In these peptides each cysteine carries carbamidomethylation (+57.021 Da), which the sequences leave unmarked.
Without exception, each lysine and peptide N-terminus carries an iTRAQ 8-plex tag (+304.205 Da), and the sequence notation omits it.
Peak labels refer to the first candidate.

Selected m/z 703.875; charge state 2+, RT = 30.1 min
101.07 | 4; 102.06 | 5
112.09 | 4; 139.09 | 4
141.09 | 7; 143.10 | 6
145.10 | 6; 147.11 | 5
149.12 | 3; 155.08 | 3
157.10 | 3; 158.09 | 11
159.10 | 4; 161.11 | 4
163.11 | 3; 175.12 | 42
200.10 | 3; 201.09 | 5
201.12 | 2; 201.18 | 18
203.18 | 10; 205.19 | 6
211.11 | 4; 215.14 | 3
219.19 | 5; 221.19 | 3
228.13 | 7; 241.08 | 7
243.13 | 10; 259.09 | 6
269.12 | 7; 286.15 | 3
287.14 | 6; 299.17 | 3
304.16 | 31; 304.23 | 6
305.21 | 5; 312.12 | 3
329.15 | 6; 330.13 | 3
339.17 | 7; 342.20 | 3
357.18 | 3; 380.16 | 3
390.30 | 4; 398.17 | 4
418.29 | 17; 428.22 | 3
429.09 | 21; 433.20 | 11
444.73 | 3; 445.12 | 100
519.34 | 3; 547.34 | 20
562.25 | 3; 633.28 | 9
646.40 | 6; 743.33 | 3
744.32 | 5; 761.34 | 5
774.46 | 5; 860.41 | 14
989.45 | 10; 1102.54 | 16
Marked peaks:
y1 +R: 175.12
y2 +E: 304.16
y3 +E: 433.20
y4 +E: 562.25
y5 +A: 633.28
y6 +Q: 761.34
y7 +V: 860.41
y8 +E: 989.45
b1 +L: 418.29
b2 +E: 547.34
b3 +V: 646.40
b4 +Q: 774.46
y1-NH3: 158.09
y2-H2O: 286.15
y2-NH3: 287.14
y6-H2O: 743.33
y6-NH3: 744.32
a1: 390.30
a2: 519.34
internal-VQA: 299.17
internal-AEE-H2O: 312.12
internal-AEE: 330.13
internal-EVQ-H2O: 339.17
internal-EVQ: 357.18
internal-EVQA: 428.22
Q immonium: 101.07
E immonium: 102.06
R-NH3 immonium: 112.09
tag ion: 305.21
Peptide call: LEVQAEEER
Certainty: firm
Theoretical neutral mass: 1405.7356 Da | Matched intensity: 45% | Bonds covered: 8 of 8 | Protein match: Pinin (Pnn, D3ZAY8) | Protein positions: 177-185 | Neutral mass: 1405.735 Da | Order not fixed by the main ion series: none

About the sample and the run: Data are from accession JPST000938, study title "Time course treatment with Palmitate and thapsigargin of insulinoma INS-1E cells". This sample is of Rattus rattus origin. Experimental condition: material: INS-1E insulinoma cells; strain: INS-1E. The peptides come from proteins digested with trypsin. Spectra were acquired by HCD fragmentation; the instrument was LTQ Orbitrap Velos.